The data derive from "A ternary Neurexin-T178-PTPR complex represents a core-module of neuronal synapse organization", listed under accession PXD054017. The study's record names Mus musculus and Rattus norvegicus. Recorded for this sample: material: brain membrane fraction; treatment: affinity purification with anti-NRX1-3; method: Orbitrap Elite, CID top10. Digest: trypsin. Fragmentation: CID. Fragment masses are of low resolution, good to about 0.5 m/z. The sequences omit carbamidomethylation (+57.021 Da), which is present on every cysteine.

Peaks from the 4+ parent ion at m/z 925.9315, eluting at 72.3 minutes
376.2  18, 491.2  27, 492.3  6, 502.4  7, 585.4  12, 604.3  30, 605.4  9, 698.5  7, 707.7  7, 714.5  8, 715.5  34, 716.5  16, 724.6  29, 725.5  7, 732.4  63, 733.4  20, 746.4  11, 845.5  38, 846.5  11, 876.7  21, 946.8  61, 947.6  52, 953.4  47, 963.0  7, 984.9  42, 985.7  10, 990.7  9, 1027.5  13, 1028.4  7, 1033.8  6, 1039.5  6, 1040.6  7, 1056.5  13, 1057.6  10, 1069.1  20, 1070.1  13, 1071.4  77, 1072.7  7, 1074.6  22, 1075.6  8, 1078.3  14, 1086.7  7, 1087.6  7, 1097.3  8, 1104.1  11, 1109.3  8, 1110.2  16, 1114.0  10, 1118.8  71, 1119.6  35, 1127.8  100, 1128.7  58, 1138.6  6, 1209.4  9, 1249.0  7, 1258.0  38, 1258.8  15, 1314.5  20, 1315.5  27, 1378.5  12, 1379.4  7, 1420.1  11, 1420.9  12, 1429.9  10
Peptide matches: {"M[Oxidation]DLSGNEIEYM[Oxidation]EPHVFETVPYLQTLQLDSNR": 0.99}
Modifications: oxidation on M1 and oxidation on M11
Calculated monoisotopic mass: 3699.7073 Da
Explained intensity: 42%
Bond coverage: 12 of 30
Protein: Leucine-rich repeat transmembrane neuronal protein 1 (Lrrtm1, Q8K377)
Protein positions: 261-291
Neutral mass: 3699.697 Da
Stretches of unproven order: M1-L3, S4-M11, E12-E17, P20-Y21, D28-R31
Peak annotations: {"376.2": "y3 or b3", "491.2": "y4", "492.3": "y4 M+1", "604.3": "y5", "605.4": "y5 M+1", "714.5": "y6-H2O", "724.6": "y12++", "732.4": "y6", "733.4": "y6 M+1", "845.5": "y7", "846.5": "y7 M+1", "1027.5": "b17++", "1056.5": "y9-H2O", "1057.6": "y9-H2O M+1", "1069.1": "b18-H2O++", "1074.6": "y9", "1075.6": "y9 M+1", "1078.3": "b18++", "1109.3": "y28+++", "1127.8": "b19++", "1258.0": "b21++", "1314.5": "b22++", "1315.5": "b11", "1378.5": "b23++"}